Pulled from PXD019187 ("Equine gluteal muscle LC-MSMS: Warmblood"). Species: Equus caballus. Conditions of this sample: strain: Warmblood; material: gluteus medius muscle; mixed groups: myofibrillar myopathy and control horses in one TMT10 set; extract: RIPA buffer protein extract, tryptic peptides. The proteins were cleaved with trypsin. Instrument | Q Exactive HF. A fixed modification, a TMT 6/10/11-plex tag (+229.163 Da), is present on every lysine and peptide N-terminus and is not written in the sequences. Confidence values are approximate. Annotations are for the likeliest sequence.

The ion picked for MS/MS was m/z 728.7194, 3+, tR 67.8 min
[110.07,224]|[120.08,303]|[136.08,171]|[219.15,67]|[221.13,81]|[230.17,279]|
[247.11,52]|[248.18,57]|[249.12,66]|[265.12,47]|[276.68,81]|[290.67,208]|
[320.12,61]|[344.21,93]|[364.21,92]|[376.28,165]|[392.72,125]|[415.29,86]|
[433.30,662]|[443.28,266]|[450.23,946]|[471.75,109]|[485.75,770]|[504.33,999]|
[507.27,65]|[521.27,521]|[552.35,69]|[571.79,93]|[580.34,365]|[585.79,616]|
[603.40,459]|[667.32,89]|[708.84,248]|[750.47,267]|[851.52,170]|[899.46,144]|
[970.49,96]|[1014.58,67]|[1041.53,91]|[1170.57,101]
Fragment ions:
y1: 376.28
y2: 433.30
y3: 504.33
y4: 603.40
y5: 750.47
y6: 851.52
y7: 1014.58
b1: 344.21
b2: 443.28
b3: 580.34
b3^2: 290.67
b4^2: 364.21
b5^2: 392.72
b6: 899.46
b6^2: 450.23
b7: 970.49
b7^2: 485.75
b8: 1041.53
b8^2: 521.27
b9: 1170.57
b9^2: 585.79
b10^2: 667.32
b11-H2O^2: 708.84
a2: 415.29
a3: 552.35
int TF-CO: 221.13
int YT-H2O: 247.11
int TF: 249.12
int YT: 265.12
int FGD: 320.12
immonium H: 110.07
immonium F: 120.08
immonium Y: 136.08
tag ion: 230.17
Call: NVHFGDAAEYTFVAGK
Est. probability: 99%
Chemical formula: C95[13C]8H152N22[15N]2O28
Theoretical neutral mass: 2183.1417 Da
Intensity explained: 95%
From protein: Titin (TTN, A0A5F5PKC5)
Protein positions: 2888-2903
Species: Equus caballus
Order taken from the database: none